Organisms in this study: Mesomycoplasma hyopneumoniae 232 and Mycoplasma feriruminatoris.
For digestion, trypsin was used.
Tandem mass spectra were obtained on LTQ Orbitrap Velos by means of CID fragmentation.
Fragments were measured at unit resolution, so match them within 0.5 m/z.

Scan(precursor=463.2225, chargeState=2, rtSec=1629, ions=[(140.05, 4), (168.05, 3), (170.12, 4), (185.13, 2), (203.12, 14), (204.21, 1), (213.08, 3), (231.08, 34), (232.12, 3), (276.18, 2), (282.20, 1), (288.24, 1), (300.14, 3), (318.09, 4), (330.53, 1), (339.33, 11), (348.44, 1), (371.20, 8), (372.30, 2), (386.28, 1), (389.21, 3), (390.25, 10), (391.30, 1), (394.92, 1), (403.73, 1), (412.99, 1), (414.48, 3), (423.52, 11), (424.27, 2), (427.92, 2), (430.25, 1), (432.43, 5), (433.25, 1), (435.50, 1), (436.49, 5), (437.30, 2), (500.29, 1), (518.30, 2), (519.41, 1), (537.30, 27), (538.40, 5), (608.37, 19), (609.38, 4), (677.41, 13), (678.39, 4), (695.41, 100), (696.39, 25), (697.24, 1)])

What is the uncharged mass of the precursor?
Computed: 924.430 Da. Method: (m/z − 1.00728) × 2.

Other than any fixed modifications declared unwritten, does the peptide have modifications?
No, there is none to report.

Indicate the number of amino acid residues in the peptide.
Peptide length = 8 residues.

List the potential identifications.
TESAFNTR
Confidence in the match: 99%

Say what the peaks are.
{"276.18": "y2", "390.25": "y3", "537.30": "y4", "608.37": "y5", "695.41": "y6", "231.08": "b2", "318.09": "b3", "389.21": "b4", "677.41": "y6-H2O", "339.33": "y6-H2O++", "213.08": "b2-H2O", "300.14": "b3-H2O", "371.20": "b4-H2O", "518.30": "b5-H2O", "203.12": "a2", "391.30": "y3 iso1", "538.40": "y4 iso1", "609.38": "y5 iso1", "696.39": "y6 iso1"}

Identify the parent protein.
Uncharacterized protein (mhp385, Q600R9, Mesomycoplasma hyopneumoniae), residues 684 to 691.

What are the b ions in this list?
b2, b3 and b4.

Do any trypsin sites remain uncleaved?
None.